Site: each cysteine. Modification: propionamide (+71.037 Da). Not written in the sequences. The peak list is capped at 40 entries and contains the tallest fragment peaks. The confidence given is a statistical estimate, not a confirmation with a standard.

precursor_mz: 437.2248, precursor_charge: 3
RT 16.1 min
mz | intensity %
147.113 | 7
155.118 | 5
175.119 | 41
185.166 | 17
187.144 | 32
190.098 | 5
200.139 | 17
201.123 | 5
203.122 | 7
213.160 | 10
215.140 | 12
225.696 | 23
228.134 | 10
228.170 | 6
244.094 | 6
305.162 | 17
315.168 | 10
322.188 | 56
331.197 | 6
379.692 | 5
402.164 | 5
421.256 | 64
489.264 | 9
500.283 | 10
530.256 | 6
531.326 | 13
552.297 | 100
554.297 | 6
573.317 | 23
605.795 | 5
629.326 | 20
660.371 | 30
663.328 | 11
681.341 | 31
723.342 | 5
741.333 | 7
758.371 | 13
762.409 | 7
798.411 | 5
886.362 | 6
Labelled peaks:
mz,ion
175.12,y1
322.19,y2
421.26,y3
552.30,y4
681.34,y5
605.80,y10++
228.17,b2
500.28,b5
629.33,b6
315.17,b6++
758.37,b7
379.69,b7++
305.16,y2-NH3
663.33,y5-H2O
244.09,internal-NE
402.16,internal-GTNE
Candidate: VKGTNEEMVFR
Est. probability: 0.99
Mods: none
Molecular formula: C56H92N16O18S
Precursor mass error: +2.2 ppm
Matched intensity: 60%
Bond coverage: 8 of 10
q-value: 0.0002
Organism: Mus musculus
Precursor neutral mass: 1308.653 Da

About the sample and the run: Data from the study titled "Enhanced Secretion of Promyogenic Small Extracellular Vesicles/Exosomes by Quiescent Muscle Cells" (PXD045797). Sample organism: Mus musculus. The sample: strain: C2C12A2 myoblast subclone; material: small extracellular vesicles (exosomes) from culture supernatant; extract: ultracentrifugation exosome pellet, SDS-PAGE in-gel trypsin digest. Cleavage enzyme: trypsin. These are HCD spectra acquired on Orbitrap Exploris 240.